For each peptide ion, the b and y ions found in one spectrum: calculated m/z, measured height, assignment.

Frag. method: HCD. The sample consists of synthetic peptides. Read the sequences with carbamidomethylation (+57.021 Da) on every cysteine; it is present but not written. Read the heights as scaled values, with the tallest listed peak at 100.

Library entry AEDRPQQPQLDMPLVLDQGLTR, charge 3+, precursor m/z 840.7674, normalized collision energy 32
m/z 175.119 I 12 [y_1]
m/z 201.087 I 4 [b_2]
m/z 276.167 I 4 [y_2]
m/z 413.196 I 7 [b_7(2+)]
m/z 446.272 I 8 [y_4]
m/z 461.723 I 7 [b_8(2+)]
m/z 472.215 I 11 [b_4]
m/z 525.752 I 12 [b_9(2+)]
m/z 556.327 I 21 [y_10(2+)]
m/z 574.331 I 43 [y_5]
m/z 582.294 I 10 [b_10(2+)]
m/z 639.807 I 19 [b_11(2+)]
m/z 689.358 I 28 [y_6]
m/z 697.326 I 15 [b_6]
m/z 705.328 I 6 [b_12(2+)]
m/z 753.854 I 3 [b_13(2+)]
m/z 802.442 I 54 [y_7]
m/z 825.385 I 86 [b_7]
m/z 901.510 I 42 [y_8]
m/z 1014.594 I 19 [y_9]
m/z 1050.496 I 16 [b_9]
m/z 1111.647 I 100 [y_10]
m/z 1163.580 I 6 [b_10]
m/z 1242.688 I 13 [y_11]
m/z 1278.607 I 48 [b_11]
m/z 1357.714 I 17 [y_12]
m/z 1409.648 I 23 [b_12]
m/z 1470.798 I 7 [y_13]

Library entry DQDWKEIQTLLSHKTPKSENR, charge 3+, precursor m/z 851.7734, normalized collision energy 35
m/z 175.119 I 43 [y_1]
m/z 244.093 I 56 [b_2]
m/z 289.162 I 38 [y_2]
m/z 359.120 I 100 [b_3]
m/z 365.696 I 5 [y_6(2+)]
m/z 416.220 I 2 [y_7(2+)]
m/z 418.204 I 4 [y_3]
m/z 480.267 I 4 [y_8(2+)]
m/z 505.237 I 12 [y_4]
m/z 522.243 I 1 [b_8(2+)]
m/z 545.199 I 12 [b_4]
m/z 548.797 I 14 [y_9(2+)]
m/z 572.767 I 3 [b_9(2+)]
m/z 592.313 I 13 [y_10(2+)]
m/z 633.331 I 6 [y_5]
m/z 648.855 I 5 [y_11(2+)]
m/z 705.397 I 4 [y_12(2+)]
m/z 730.384 I 80 [y_6]
m/z 755.920 I 6 [y_13(2+)]
m/z 819.950 I 10 [y_14(2+)]
m/z 831.432 I 62 [y_7]
m/z 861.944 I 2 [b_14(2+)]
m/z 876.492 I 12 [y_15(2+)]
m/z 915.421 I 7 [b_7]
m/z 941.013 I 16 [y_16(2+)]
m/z 959.527 I 31 [y_8]
m/z 1005.061 I 9 [y_17(2+)]
m/z 1096.586 I 12 [y_9]
m/z 1183.618 I 17 [y_10]
m/z 1296.702 I 3 [y_11]

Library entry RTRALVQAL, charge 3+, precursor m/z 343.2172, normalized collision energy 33
m/z 132.102 I 41 [y_1]
m/z 203.139 I 8 [y_2]
m/z 207.632 I 9 [b_3(2+)]
m/z 243.151 I 14 [b_4(2+)]
m/z 258.156 I 1 [b_2]
m/z 299.693 I 42 [b_5(2+)]
m/z 349.227 I 55 [b_6(2+)]
m/z 413.256 I 100 [b_7(2+)]
m/z 414.257 I 8 [b_3]
m/z 448.775 I 5 [b_8(2+)]
m/z 485.294 I 1 [b_4]
m/z 598.378 I 5 [b_5]
m/z 697.447 I 11 [b_6]
m/z 825.505 I 5 [b_7]

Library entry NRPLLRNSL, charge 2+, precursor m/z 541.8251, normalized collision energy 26
m/z 132.102 I 8 [y_1]
m/z 219.134 I 26 [y_2]
m/z 271.151 I 53 [b_2]
m/z 375.740 I 16 [b_6(2+)]
m/z 406.753 I 10 [y_7(2+)]
m/z 432.762 I 10 [b_7(2+)]
m/z 476.278 I 13 [b_8(2+)]
m/z 481.288 I 3 [b_4]
m/z 594.372 I 9 [b_5]
m/z 602.362 I 4 [y_5]
m/z 812.499 I 100 [y_7]

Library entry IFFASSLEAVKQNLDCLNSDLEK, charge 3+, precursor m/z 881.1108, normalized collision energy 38
m/z 147.113 I 20 [y_1]
m/z 261.160 I 100 [b_2]
m/z 276.155 I 10 [y_2]
m/z 389.239 I 23 [y_3]
m/z 408.228 I 20 [b_3]
m/z 504.266 I 11 [y_4]
m/z 591.298 I 21 [y_5]
m/z 705.341 I 20 [y_6]
m/z 818.425 I 19 [y_7]
m/z 978.456 I 22 [y_8]
m/z 1093.483 I 20 [y_9]
m/z 1320.610 I 18 [y_11]
m/z 1448.669 I 16 [y_12]
m/z 1576.764 I 18 [y_13]

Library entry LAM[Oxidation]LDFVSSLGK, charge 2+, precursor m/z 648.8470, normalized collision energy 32
m/z 147.113 I 18 [y_1]
m/z 185.128 I 46 [b_2]
m/z 204.134 I 41 [y_2]
m/z 317.218 I 26 [y_3]
m/z 332.164 I 59 [b_3]
m/z 369.213 I 4 [y_7(2+)]
m/z 404.250 I 27 [y_4]
m/z 445.248 I 4 [b_4]
m/z 491.282 I 60 [y_5]
m/z 556.786 I 13 [y_10(2+)]
m/z 590.351 I 41 [y_6]
m/z 592.305 I 3 [y_11(2+)]
m/z 707.343 I 3 [b_6]
m/z 737.419 I 55 [y_7]
m/z 852.446 I 100 [y_8]
m/z 965.530 I 84 [y_9]
m/z 980.476 I 2 [b_9]
m/z 1112.566 I 24 [y_10]
m/z 1183.603 I 11 [y_11]

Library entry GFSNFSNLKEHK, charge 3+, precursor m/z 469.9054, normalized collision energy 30
m/z 147.113 I 32 [y_1]
m/z 205.097 I 32 [b_2]
m/z 207.111 I 2 [y_3(2+)]
m/z 284.172 I 19 [y_2]
m/z 292.129 I 8 [b_3]
m/z 384.722 I 3 [y_6(2+)]
m/z 413.214 I 13 [y_3]
m/z 428.238 I 17 [y_7(2+)]
m/z 501.772 I 44 [y_8(2+)]
m/z 541.309 I 14 [y_4]
m/z 558.793 I 24 [y_9(2+)]
m/z 602.309 I 100 [y_10(2+)]
m/z 654.393 I 17 [y_5]
m/z 768.436 I 11 [y_6]
m/z 855.468 I 33 [y_7]
m/z 1002.537 I 13 [y_8]